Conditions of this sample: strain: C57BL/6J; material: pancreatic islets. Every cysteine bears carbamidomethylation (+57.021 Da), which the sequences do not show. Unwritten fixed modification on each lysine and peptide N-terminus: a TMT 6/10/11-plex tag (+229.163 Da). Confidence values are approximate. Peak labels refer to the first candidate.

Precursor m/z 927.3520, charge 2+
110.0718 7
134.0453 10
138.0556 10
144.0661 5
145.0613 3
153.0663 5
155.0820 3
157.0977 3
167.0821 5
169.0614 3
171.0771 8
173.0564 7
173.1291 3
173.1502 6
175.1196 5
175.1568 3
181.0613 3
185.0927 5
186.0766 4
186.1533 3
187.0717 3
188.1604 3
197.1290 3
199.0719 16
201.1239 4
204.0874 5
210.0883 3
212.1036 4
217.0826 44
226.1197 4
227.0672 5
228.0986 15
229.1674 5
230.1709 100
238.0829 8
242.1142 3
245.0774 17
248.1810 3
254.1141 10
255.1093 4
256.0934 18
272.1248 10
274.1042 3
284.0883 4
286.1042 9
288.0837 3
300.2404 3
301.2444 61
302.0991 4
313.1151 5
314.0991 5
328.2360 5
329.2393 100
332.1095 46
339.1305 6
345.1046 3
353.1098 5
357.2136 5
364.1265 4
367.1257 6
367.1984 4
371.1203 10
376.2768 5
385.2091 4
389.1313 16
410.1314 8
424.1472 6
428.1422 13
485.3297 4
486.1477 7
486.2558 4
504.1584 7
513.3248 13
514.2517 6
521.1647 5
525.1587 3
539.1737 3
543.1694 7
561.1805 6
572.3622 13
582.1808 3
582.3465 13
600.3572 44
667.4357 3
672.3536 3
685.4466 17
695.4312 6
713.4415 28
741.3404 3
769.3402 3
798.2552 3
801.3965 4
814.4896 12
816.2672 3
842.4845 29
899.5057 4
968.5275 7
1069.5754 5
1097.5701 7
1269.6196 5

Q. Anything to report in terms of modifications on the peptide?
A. Yep: phosphorylation on S8 and phosphorylation on T14.

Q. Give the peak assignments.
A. 134.0453: y1 | 145.0613: internal GD-CO | 157.0977: internal PS-CO | 167.0821: internal PS-H2O | 169.0614: internal EG-H2O | 173.0564: internal GD | 173.1291: internal SL-CO | 185.0927: internal PS | 187.0717: internal EG | 201.1239: internal SL | 217.0826: y2-H3PO4 | 230.1709: intact tag | 254.1141: internal PSS-H2O | 272.1248: internal PSS | 284.0883: internal EGD-H2O | 288.0837: internal DGD | 301.2444: a1 | 302.0991: internal EGD | 329.2393: b1 | 332.1095: y3-H3PO4 | 345.1046: internal GDGD | 385.2091: internal PSSL | 389.1313: y4-H3PO4 | 485.3297: a3 | 504.1584: y5-H3PO4 | 513.3248: b3 | 514.2517: internal PSSLE | 561.1805: y6-H3PO4 | 572.3622: a4 | 582.3465: b4-H2O | 600.3572: b4 | 685.4466: a5 | 695.4312: b5-H2O | 713.4415: b5 | 814.4896: a6 | 842.4845: b6 | 899.5057: b7 | 968.5275: b8-H3PO4 | 1097.5701: b9-H3PO4 | 1269.6196: b11-H3PO4

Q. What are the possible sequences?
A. VPSSLEGS(+79.97)EGDGDT(+79.97)D
Reliability: 99%
Not ruled out: nothing close

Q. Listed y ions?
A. y1.

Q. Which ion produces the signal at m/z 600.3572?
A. Identity of m/z 600.3572: b4 - the first 4 residues (VPSS), charge 1+.